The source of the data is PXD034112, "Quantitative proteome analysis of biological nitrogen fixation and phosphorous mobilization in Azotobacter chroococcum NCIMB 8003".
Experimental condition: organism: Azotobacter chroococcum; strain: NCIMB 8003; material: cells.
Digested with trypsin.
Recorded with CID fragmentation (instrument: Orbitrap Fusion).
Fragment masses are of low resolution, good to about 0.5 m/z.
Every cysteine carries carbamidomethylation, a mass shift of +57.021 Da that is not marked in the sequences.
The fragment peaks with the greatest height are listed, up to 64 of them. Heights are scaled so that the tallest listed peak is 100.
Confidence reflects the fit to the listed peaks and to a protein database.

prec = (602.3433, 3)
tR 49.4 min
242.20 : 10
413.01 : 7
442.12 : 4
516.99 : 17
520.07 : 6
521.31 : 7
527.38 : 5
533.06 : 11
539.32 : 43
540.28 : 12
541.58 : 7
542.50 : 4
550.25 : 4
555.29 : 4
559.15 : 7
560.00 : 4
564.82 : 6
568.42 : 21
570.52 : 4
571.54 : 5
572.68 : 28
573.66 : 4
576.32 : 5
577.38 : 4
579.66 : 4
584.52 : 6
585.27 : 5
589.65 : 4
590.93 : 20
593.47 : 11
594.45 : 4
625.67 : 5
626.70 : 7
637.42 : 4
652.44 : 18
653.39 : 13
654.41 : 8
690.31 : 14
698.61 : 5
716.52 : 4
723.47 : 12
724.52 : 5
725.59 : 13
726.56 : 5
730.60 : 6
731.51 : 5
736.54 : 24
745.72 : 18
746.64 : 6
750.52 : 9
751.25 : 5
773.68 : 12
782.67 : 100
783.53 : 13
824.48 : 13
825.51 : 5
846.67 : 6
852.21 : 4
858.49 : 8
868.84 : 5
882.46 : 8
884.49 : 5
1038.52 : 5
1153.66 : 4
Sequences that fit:
* LQNAQVIDVTAIPHTGK (99%)
Modified residues: none
Molecular formula: C79H133N23O25
Theoretical neutral mass: 1803.9843 Da
Matched intensity: 54%
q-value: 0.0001
Fragment matches:
- y15^2, 782.67
- y5, 539.32
- b11-18^2, 568.42
- y6, 652.44
- y13^2, 690.31
- y14^2, 725.59
- y8, 824.48
- y15-18^2, 773.68
- y7, 723.47
- y5+i, 540.28
- b10-18^2, 533.06
- b2, 242.20
- b7-17, 750.52
- b8, 882.46
- y8^2, 413.01
- y5-18, 521.31
- y16^2, 846.67
- y10^2, 520.07
- y11^2, 576.32
- a5, 527.38
- y8+i, 825.51
- y7+i, 724.52
- y10, 1038.52
- b11, 1153.66
- b6-17, 637.42
- b5, 555.29